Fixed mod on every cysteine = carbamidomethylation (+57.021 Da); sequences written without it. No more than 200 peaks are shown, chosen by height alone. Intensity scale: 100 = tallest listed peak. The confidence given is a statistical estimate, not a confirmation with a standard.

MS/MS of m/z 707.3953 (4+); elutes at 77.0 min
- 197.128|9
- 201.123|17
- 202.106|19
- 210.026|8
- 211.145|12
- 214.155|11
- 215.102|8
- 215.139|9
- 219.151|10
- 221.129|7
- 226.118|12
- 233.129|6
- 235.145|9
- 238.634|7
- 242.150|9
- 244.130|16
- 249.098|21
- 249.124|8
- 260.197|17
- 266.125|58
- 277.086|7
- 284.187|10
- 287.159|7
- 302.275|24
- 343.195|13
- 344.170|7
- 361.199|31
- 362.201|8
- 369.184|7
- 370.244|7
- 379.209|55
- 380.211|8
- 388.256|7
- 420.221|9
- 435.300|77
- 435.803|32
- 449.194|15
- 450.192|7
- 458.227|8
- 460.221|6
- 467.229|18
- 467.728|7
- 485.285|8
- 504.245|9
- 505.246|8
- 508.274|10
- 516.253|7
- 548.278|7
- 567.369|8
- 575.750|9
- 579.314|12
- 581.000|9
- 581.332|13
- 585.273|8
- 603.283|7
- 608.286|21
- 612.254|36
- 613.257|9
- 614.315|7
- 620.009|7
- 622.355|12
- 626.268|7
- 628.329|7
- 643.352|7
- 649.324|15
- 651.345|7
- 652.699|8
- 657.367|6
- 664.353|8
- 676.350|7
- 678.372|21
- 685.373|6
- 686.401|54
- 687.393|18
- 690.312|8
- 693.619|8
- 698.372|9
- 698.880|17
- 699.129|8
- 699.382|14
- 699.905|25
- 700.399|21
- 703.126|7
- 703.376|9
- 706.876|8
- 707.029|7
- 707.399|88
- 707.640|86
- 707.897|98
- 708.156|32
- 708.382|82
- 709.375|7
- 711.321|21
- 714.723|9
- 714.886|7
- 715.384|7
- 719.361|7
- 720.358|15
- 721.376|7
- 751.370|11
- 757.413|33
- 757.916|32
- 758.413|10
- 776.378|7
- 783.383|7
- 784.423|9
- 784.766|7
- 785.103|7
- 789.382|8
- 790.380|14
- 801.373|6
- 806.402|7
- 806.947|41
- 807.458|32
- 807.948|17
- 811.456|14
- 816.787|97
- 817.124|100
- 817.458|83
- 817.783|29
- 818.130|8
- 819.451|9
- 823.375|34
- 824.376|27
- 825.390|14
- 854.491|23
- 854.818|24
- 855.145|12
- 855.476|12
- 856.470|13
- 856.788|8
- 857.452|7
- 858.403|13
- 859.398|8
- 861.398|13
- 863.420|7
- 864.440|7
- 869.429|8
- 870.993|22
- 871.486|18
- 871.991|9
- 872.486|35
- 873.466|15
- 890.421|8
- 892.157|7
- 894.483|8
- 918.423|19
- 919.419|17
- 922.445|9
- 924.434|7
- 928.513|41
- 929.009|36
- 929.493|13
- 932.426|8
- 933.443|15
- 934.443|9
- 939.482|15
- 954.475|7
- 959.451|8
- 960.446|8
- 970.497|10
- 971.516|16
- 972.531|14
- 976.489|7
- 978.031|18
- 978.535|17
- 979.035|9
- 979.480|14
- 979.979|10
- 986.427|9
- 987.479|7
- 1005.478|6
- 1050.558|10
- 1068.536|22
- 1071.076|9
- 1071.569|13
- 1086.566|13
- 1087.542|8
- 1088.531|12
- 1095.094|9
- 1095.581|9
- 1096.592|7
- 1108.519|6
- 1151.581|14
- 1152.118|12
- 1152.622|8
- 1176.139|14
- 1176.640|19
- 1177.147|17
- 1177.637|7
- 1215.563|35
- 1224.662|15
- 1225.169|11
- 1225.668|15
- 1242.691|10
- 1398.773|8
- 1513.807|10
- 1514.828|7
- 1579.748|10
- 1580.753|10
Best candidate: HQLPPLWVDKVDGVEEDVRLIQLK (99%)
Modified residues: none; Chemical formula: C129H208N34O37; Intensity explained: 42%; From protein: Soluble NSF Attachment Protein (SNAP) Receptor (SNARE) (SNR4, D7G2Z0); Neutral mass: 2825.552 Da
Explained peaks: 260.20 is y2; 388.26 is y3; 435.30 is y7^2; 1242.69 is y10; 1398.77 is y12; 699.91 is y12^2; 1513.81 is y13; 757.41 is y13^2; 806.95 is y14^2; 870.99 is y15^2; 581.00 is y15^3; 928.51 is y16^2; 978.03 is y17^2; 1071.08 is y18^2; 1176.14 is y20^2; 784.42 is y20^3; 1224.66 is y21^2; 816.79 is y21^3; 854.49 is y22^3; 266.13 is b2; 379.21 is b3; 238.63 is b4^2; 287.16 is b5^2; 686.40 is b6; 872.49 is b7; 1086.57 is b9; 657.37 is b11^2; 714.89 is b12^2; 857.45 is b15^2; 979.48 is b17^2; 856.47 is b22^3; 370.24 is y3-H2O; 249.10 is b2-NH3; 361.20 is b3-H2O; 970.50 is b17-H2O^2; 703.13 is precursor-NH3^4; 211.15 is int LP; 214.16 is int QL-CO; 215.10 is int VD; 242.15 is int QL; 244.13 is int DK; 343.20 is int VDK; 458.23 is int DKVD; 362.20 is b3-H2O iso1; 380.21 is b3 iso1; 435.80 is y7^2 iso1; 581.33 is y15^3 iso1; 703.38 is precursor-NH3^4 iso1; 715.38 is b12^2 iso1; 757.92 is y13^2 iso1; 758.41 is y13^2 iso2; 817.12 is y21^3 iso1; 817.46 is y21^3 iso2; 929.01 is y16^2 iso1; 978.54 is y17^2 iso1; 979.04 is y17^2 iso2; 979.98 is b17^2 iso1; 1071.57 is y18^2 iso1; 1176.64 is y20^2 iso1; 1177.15 is y20^2 iso2; 1225.17 is y21^2 iso1; 1225.67 is y21^2 iso2
Another precursor seems to contribute: TVM(ox)ENFVAFVDK (2+), giving 201.12 is b2; 508.27 is y4; 579.31 is y5; 1068.54 is y9; 1215.56 is y10

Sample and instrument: Species: Ectocarpus siliculosus. Conditions of this sample: strain: Ec32; material: histones from isolated nuclei; extract: acid-extracted histones, SDS-PAGE gel band, protease digest. Proteins were digested with trypsin. Mass spectrometer: Q Exactive HF-X. Fragmentation method: HCD.